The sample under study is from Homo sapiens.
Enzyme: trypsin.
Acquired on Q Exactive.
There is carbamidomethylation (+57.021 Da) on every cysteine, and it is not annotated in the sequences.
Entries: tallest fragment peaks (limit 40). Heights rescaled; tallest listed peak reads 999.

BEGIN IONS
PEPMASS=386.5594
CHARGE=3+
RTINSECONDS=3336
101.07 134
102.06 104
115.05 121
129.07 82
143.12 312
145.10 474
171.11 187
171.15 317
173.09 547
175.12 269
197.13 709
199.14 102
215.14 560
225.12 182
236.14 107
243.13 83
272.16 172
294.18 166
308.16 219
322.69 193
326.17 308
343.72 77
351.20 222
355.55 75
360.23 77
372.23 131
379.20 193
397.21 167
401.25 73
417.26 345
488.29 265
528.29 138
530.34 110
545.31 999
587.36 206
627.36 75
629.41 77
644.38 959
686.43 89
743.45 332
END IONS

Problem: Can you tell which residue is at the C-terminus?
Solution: Arginine, written R.

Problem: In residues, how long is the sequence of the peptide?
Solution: 9 amino acid residues.

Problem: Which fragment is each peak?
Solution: 175.12 y1 +R, 417.26 y2 +K[GG], 545.31 y3 +Q, 644.38 y4 +V, 322.69 y4(2+), 743.45 y5 +V, 372.23 y5(2+), 243.13 b2 +EL, 528.29 y3-NH3, 627.36 y4-NH3, 225.12 b2-H2O, 326.17 b3-H2O, 397.21 b4-H2O, 102.06 a1, 215.14 a2, 143.12 int. AV-CO, 145.10 int. TA-CO, 171.11 int. AV, 171.15 int. VV-CO, 173.09 int. TA, 199.14 int. VV, 272.16 int. TAV, 101.07 Q immonium

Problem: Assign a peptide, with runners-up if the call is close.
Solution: ELTAVVQK[GG]R
Match probability: 0.99

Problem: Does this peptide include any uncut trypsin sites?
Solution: The peptide contains none.